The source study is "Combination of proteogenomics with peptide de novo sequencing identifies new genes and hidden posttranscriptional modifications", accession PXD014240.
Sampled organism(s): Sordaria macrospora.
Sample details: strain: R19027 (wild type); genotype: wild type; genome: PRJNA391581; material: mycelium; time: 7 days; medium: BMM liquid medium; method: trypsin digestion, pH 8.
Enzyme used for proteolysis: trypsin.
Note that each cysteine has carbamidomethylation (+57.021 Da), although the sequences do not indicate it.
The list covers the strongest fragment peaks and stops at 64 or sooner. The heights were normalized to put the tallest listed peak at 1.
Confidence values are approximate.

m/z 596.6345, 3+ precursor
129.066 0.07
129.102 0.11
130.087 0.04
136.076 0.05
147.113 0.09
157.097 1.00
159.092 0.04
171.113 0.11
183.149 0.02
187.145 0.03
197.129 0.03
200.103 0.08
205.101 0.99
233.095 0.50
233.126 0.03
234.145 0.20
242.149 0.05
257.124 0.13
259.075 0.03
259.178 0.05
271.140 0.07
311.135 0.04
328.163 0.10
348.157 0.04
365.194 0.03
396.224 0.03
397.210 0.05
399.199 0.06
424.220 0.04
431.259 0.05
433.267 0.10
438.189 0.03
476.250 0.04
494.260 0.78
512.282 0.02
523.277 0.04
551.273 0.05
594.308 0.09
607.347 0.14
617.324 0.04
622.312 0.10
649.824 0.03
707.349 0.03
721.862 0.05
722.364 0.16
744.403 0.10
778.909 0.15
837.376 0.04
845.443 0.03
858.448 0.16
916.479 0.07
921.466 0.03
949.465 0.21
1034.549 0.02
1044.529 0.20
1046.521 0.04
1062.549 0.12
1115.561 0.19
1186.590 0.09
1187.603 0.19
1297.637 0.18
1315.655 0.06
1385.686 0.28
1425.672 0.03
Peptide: TMLGAQAAWNHLPYSK [firm, 99%]
Monoisotopic mass: 1786.8825 Da | Source protein: AB hydrolase-1 domain-containing protein (SMACR_09322, A0A8S8ZMF7) | Location: 316-331 | Observed mass: 1786.882 Da | Stretches of unproven order: T1-M2, A5-Q6
Ions assigned: 147.113 is y1 +K, 234.145 is y2 +S, 397.210 is y3 +Y, 494.260 is y4 +P, 607.347 is y5 +L, 744.403 is y6 +H, 858.448 is y7 +N, 1044.529 is y8 +W, 1115.561 is y9 +A, 1186.590 is y10 +A, 1385.686 is y12 +AQ, 721.862 is y13++ +G, 233.095 is b2 +TM, 129.102 is y1-H2O, 130.087 is y1-NH3, 476.250 is y4-H2O, 1297.637 is y11-NH3, 205.101 is a2, 129.066 is GA internal, 171.113 is LG internal, 200.103 is AQ internal, 242.149 is LGA internal, 257.124 is GAQ internal, 271.140 is AQA internal, 328.163 is GAQA internal, 348.157 is PYS internal, 365.194 is NHL internal, 438.189 is WNH internal, 551.273 is WNHL internal, 136.076 is imm. Y, 159.092 is imm. W